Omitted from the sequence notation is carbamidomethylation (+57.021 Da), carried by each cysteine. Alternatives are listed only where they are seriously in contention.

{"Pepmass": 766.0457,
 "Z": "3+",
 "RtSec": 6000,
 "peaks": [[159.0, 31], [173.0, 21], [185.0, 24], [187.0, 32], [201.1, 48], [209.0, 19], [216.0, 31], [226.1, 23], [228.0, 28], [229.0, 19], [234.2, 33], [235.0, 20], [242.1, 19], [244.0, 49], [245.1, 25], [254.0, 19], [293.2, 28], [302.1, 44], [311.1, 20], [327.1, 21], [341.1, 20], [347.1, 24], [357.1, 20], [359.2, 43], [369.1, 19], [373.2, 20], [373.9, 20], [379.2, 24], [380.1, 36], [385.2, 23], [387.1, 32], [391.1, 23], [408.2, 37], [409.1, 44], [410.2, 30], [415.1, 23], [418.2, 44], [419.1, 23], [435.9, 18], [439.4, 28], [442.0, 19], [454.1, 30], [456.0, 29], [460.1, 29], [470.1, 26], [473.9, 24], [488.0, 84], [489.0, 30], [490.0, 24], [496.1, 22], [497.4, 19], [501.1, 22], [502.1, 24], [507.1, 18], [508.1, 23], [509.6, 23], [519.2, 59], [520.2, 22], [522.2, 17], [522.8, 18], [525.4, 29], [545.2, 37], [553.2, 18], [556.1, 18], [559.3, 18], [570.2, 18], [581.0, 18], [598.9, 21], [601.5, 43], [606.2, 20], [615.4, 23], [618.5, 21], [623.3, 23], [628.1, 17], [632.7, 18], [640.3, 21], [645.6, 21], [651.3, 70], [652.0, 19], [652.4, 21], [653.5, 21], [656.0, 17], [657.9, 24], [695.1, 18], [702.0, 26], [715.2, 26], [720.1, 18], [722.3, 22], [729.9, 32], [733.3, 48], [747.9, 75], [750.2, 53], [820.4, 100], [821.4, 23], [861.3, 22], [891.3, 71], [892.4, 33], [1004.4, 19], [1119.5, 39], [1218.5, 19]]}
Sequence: NEDEYVQLSVDLASDVTALSK
ID confidence: very high, 99%
Other contenders: n/a
PTMs: none | Intensity explained: 33%
Fragment assignments:
216.0	a2
234.2	y2
244.0	b2
347.1	y3
359.2	b3
418.2	y4
460.1	a4
488.0	b4
489.0	b4+i
519.2	y5
520.2	y5+i
651.3	b5
729.9	b13-H2O^2
733.3	y7
750.2	b6
820.4	y8
821.4	y8+i
861.3	b7-NH3
891.3	y9
892.4	y9+i
1119.5	y11
1218.5	y12

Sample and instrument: In terms of species, the sample is from Arabidopsis thaliana. Experimental condition: material: inflorescence. enzyme=trypsin. Run on Orbitrap Fusion, fragmented with HCD. MS2 resolution: low (0.5 m/z tolerance).